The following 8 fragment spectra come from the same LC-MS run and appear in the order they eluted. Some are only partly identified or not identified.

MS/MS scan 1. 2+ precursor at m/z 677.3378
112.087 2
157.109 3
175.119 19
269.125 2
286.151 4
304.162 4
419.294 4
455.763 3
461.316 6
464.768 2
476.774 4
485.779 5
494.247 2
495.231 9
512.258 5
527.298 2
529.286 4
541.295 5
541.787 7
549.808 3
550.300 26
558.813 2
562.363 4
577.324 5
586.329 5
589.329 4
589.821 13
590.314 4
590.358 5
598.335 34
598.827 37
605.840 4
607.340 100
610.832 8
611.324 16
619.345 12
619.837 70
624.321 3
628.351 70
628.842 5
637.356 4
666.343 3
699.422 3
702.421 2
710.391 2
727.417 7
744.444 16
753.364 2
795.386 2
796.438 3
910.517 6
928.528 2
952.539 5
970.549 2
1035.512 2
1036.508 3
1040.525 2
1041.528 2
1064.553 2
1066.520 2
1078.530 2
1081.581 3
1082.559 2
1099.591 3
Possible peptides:
#1 [TMTpro]-REHS[Phospho]RER [very strong]
Chemical formula: C45[13C]7H90N19[15N]2O19P | Precursor mass error: -1.8 ppm | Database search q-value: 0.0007
Labelled peaks: y1 175.12 | y2 304.16 | b1 461.32 | b2 590.36 | b3 727.42 | y1-H2O 157.11 | y2-H2O 286.15 | y4-H3PO4 529.29 | y5-H3PO4 666.34 | y6-H3PO4 795.39 | b3-NH3 710.39 | b4-H3PO4 796.44 | b5-H3PO4 952.54 | b5-H3PO4^2 476.77 | b6-H3PO4 1081.58 | b6-H3PO4^2 541.30 | a2 562.36 | a3 699.42 | p-H3PO4^2 628.35 | immonium R-NH3 112.09

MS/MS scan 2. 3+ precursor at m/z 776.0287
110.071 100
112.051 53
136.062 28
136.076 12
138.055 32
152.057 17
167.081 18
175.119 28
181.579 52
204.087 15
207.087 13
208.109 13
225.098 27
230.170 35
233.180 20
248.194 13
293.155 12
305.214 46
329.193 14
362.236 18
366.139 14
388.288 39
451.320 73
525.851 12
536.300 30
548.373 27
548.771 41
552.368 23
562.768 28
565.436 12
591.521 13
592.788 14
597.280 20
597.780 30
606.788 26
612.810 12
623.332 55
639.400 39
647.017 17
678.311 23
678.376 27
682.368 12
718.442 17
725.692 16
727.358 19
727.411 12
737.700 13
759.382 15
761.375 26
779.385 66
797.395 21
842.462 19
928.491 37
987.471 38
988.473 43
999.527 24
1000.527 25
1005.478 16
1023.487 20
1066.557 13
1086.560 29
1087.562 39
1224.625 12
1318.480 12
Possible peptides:
#1 [TMTpro]-GSSSSS[Phospho]PEHSASSDSTK[TMTpro] [weak]
#2 [TMTpro]-GSSSS[Phospho]SPEHSASSDSTK[TMTpro] [very weak]
#3 [TMTpro]-GSSSSSPEHS[Phospho]ASSDSTK[TMTpro] [very weak]
Labelled peaks (best match): y1 451.32 | y2 552.37 | y3 639.40 | y6 928.49 | y7 999.53 | y8 1086.56 | b1 362.24 | b3 536.30 | b4 623.33 | b6-H3PO4 779.39 | b8-H3PO4 1005.48 | immonium H 110.07 | tag ion 305.21 | y7 13C 1000.53

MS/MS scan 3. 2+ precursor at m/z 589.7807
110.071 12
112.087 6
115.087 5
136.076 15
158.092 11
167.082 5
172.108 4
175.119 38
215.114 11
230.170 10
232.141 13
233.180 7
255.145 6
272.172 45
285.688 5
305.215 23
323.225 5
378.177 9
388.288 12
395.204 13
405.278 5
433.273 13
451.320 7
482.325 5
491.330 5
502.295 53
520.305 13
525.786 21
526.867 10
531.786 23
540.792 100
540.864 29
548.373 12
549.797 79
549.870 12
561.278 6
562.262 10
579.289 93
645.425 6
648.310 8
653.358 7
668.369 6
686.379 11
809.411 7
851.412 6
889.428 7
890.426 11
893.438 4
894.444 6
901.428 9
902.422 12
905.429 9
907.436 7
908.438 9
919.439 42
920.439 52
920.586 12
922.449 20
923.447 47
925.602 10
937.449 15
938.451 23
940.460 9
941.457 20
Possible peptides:
#1 [TMTpro]-QS[Phospho]PSYGR [very strong]
Chemical formula: C41[13C]7H77N12[15N]2O18P | Precursor mass error: +1.3 ppm | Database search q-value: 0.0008
Labelled peaks: y1 175.12 | y2 232.14 | y3 395.20 | y5 579.29 | b1 433.27 | y1-NH3 158.09 | y2-NH3 215.11 | y3-NH3 378.18 | y5-H2O 561.28 | y5-NH3 562.26 | y6-H3PO4 648.31 | b2-H3PO4 502.30 | b4-H3PO4 686.38 | a1 405.28 | p-H3PO4^2 540.79 | immonium R-NH3 112.09 | immonium Y 136.08 | tag ion 305.22

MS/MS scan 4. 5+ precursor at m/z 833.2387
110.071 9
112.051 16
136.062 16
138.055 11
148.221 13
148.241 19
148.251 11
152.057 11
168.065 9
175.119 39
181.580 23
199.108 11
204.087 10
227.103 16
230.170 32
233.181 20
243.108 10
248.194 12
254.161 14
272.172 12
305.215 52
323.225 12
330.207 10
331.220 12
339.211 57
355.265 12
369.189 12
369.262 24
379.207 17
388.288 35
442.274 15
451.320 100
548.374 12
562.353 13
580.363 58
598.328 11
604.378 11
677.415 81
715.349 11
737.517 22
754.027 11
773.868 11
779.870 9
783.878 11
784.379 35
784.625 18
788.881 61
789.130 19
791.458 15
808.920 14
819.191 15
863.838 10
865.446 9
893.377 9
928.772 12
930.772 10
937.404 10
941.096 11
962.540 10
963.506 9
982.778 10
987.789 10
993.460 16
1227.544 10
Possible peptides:
#1 [TMTpro]-K[TMTpro]PVK[TMTpro]ENQS[Phospho]EGK[TMTpro]GSDSDSEGDNPEK[TMTpro] [very weak]
#2 [TMTpro]-K[TMTpro]PVK[TMTpro]ENQSEGK[TMTpro]GSDS[Phospho]DSEGDNPEK[TMTpro] [very weak]
#3 [TMTpro]-K[TMTpro]PVK[TMTpro]ENQSEGK[TMTpro]GS[Phospho]DSDSEGDNPEK[TMTpro] [very weak]
#4 [TMTpro]-K[TMTpro]PVK[TMTpro]ENQSEGK[TMTpro]GSDSDS[Phospho]EGDNPEK[TMTpro] [very weak]
Labelled peaks (best match): y1 451.32 | y2 580.36 | y3 677.42 | y3^2 339.21 | y4 791.46 | y6 963.51 | b1 737.52 | b1^2 369.26 | y2-H2O 562.35 | y3-H2O^2 330.21 | tag ion 305.22

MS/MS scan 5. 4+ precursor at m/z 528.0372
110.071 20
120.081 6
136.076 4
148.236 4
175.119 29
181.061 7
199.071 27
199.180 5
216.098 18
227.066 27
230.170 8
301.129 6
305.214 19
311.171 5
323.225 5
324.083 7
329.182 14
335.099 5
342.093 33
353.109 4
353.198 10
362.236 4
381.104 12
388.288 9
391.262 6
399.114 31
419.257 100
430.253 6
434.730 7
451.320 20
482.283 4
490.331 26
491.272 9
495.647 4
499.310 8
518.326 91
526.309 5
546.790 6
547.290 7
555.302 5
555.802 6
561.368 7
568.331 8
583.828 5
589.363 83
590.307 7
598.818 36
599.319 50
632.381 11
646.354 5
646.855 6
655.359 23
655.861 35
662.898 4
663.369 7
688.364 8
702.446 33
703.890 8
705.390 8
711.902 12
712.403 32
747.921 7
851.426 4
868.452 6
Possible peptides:
#1 [TMTpro]-NVALLSQLYHS[Phospho]PARR [very strong]
Chemical formula: C84[13C]7H151N26[15N]2O27P | Precursor mass error: -0.9 ppm
Labelled peaks: y1 175.12 | y4 499.31 | b1 419.26 | b2 518.33 | b3 589.36 | b4 702.45 | y4-NH3 482.28 | y5-H3PO4 568.33 | y6-H3PO4 705.39 | y6-H3PO4^2 353.20 | y7-H3PO4 868.45 | y7-H3PO4^2 434.73 | y8-H3PO4^2 491.27 | y9-H3PO4^2 555.30 | y10-H3PO4^2 598.82 | y11-H3PO4^2 655.36 | y12-H3PO4^2 711.90 | a1 391.26 | a2 490.33 | a3 561.37 | internal SQ 216.10 | internal YH 301.13 | internal LSQ-H2O 311.17 | internal LSQ 329.18 | immonium H 110.07 | immonium Y 136.08 | tag ion 305.21 | y9-H3PO4^2 13C 555.80 | y10-H3PO4^2 13C 599.32 | y11-H3PO4^2 13C 655.86

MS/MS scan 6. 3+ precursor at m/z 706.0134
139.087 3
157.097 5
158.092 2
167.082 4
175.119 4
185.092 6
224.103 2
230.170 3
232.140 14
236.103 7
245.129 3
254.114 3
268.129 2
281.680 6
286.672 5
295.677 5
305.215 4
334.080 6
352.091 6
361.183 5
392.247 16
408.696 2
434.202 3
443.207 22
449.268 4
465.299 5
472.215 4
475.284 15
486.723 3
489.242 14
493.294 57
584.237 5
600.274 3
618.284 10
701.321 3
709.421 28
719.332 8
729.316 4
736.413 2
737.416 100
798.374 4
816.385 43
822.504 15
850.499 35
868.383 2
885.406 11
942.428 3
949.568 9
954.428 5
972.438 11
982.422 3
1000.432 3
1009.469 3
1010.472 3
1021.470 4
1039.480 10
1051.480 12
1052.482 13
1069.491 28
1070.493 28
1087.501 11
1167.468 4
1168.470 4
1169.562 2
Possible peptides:
#1 [TMTpro]-STPFIVPSS[Phospho]PTEQEGR [very strong]
Chemical formula: C83[13C]7H144N21[15N]2O33P | Precursor mass error: -1.2 ppm
Labelled peaks: y1 175.12 | y2 232.14 | y3 361.18 | y4 489.24 | y5 618.28 | y6 719.33 | y7 816.39 | y7^2 408.70 | y10 1167.47 | y10^2 584.24 | b1 392.25 | b2 493.29 | b4 737.42 | b5 850.50 | b6 949.57 | y1-NH3 158.09 | y4-NH3 472.22 | y5-H2O 600.27 | y6-H2O 701.32 | y7-H2O 798.37 | y8-H3PO4 885.41 | y8-H3PO4^2 443.21 | y9-H3PO4 972.44 | y9-H3PO4^2 486.72 | y10-H3PO4 1069.49 | b2-H2O 475.28 | a2 465.30 | a4 709.42 | a5 822.50 | internal PS-CO 157.10 | internal PS-H2O 167.08 | internal PS 185.09 | internal PF 245.13 | internal PSS[Phospho]-H2O 334.08 | internal PSS[Phospho] 352.09 | tag ion 305.22 | y10-H3PO4 13C 1070.49 | y10 13C 1168.47

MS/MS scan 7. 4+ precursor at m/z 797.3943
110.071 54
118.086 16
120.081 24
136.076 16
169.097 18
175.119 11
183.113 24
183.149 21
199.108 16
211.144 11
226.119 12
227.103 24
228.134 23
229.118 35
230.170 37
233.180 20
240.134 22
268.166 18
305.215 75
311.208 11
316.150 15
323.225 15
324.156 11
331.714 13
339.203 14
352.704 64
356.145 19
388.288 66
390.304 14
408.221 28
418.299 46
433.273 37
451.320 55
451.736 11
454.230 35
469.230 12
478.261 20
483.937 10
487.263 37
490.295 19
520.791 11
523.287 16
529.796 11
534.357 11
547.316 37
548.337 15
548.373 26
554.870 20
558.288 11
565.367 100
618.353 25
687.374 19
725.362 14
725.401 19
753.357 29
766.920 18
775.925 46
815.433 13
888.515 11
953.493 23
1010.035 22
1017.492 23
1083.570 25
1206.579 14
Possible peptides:
#1 [TMTpro]-QGGAS[Phospho]QSDK[TMTpro]TPEELFHPLGADSQV [very strong]
Chemical formula: C122[13C]14H215N32[15N]4O49P | Precursor mass error: -1.5 ppm | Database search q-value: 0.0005
Labelled peaks: y1 118.09 | b1 433.27 | b2 490.30 | b3 547.32 | b4 618.35 | y2-H2O 228.13 | y2-NH3 229.12 | y3-NH3 316.15 | b5-H3PO4 687.37 | b6-H3PO4 815.43 | b8-H3PO4 1017.49 | b9-H3PO4^2 725.40 | b10-H3PO4^2 775.93 | b13-H3PO4^2 953.49 | b14-H3PO4^2 1010.04 | b15-H3PO4^2 1083.57 | internal PLG 268.17 | internal PLGA 339.20 | internal PEE 356.15 | internal PLGAD 454.23 | internal PEEL 469.23 | internal PEELFH 753.36 | immonium H 110.07 | immonium F 120.08 | tag ion 305.22

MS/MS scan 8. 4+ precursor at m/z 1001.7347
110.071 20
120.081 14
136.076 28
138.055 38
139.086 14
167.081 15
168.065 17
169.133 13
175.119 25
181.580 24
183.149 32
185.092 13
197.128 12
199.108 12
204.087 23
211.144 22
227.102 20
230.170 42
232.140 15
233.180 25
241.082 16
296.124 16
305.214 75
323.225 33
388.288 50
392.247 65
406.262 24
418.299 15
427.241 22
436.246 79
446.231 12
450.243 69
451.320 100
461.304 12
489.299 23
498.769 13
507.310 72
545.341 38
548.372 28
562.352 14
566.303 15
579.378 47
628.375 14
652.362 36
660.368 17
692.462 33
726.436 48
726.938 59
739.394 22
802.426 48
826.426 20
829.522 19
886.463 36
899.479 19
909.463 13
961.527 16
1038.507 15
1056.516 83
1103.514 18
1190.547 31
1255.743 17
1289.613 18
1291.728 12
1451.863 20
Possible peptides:
#1 [TMTpro]-SPYSSTEPLC[Carbamidomethyl]S[Phospho]PSESDSDLEPVGAGIQHLQK[TMTpro] [weak]
#2 [TMTpro]-SPYSSTEPLC[Carbamidomethyl]SPSES[Phospho]DSDLEPVGAGIQHLQK[TMTpro] [very weak]
#3 [TMTpro]-SPYSSTEPLC[Carbamidomethyl]SPSESDS[Phospho]DLEPVGAGIQHLQK[TMTpro] [very weak]
#4 [TMTpro]-SPYSSTEPLC[Carbamidomethyl]SPS[Phospho]ESDSDLEPVGAGIQHLQK[TMTpro] [very weak]
Labelled peaks (best match): y1 451.32 | y2 579.38 | y3 692.46 | y4 829.52 | y9 1255.74 | y9^2 628.38 | y11 1451.86 | y11^2 726.44 | y21^2 1289.61 | b1 392.25 | b2 489.30 | b3 652.36 | b4 739.39 | b5 826.43 | b7 1056.52 | y2-NH3 562.35 | b6-H2O 909.46 | b7-H2O 1038.51 | a2 461.30 | immonium H 110.07 | immonium Y 136.08 | tag ion 305.21 | y11^2 13C 726.94

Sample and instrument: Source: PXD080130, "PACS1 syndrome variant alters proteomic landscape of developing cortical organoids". Sample origin: Homo sapiens. Sample conditions: material: cortical organoids. The sample was digested using trypsin. Fragment spectra were generated by HCD and measured on Orbitrap Fusion Lumos.